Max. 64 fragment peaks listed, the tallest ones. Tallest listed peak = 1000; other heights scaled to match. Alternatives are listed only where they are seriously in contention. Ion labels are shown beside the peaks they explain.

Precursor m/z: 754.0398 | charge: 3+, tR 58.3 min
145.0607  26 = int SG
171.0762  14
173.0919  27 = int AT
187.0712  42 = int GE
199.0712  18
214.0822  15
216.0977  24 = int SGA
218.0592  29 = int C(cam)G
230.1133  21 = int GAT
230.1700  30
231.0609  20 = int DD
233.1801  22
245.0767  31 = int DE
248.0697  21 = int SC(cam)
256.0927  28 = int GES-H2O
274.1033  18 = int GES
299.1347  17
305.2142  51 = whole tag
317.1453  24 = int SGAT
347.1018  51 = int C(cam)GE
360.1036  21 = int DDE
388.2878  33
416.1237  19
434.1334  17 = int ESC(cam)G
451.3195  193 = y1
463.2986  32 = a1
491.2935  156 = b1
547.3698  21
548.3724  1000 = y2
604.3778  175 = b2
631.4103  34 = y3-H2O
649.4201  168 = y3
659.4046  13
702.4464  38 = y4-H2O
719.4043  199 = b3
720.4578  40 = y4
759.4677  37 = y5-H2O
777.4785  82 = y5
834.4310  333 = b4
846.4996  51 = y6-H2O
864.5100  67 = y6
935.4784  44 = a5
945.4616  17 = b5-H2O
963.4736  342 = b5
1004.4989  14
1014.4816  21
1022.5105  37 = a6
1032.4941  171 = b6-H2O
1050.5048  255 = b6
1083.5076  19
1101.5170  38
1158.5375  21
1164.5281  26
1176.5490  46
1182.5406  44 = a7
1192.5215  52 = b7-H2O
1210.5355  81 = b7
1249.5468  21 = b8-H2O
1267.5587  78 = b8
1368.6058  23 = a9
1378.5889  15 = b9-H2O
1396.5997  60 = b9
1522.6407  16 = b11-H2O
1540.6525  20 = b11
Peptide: (tmtpro)-WIDDESC(cam)GESGATPK(tmtpro)
Confidence: firm, 99%
Modifications: a TMTpro tag on the N-terminus, carbamidomethylation on C7 and a TMTpro tag on K15
Elemental formula: C84[13C]14H152N20[15N]4O34S
Calculated mass: 2259.0975 Da
Precursor error: +0.0 ppm
Explained intensity: 92%
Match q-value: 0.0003
Source protein: Archaemetzincin-2 (Amz2, Q400C7)
Neutral mass: 2259.098 Da

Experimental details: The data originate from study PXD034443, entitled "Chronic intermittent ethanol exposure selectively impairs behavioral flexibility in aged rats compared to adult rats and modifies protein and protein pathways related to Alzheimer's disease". Source organism: Rattus norvegicus. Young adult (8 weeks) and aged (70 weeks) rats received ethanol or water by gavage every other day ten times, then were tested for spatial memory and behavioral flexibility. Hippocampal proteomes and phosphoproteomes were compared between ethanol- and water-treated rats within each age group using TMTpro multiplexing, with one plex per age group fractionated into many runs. Conditions of this sample: material: hippocampus; time: aged (70 weeks old at start); tmt mix: ethanol gavage and water gavage rats; fraction: 18. Enzyme: trypsin. The instrument used was Q Exactive HF.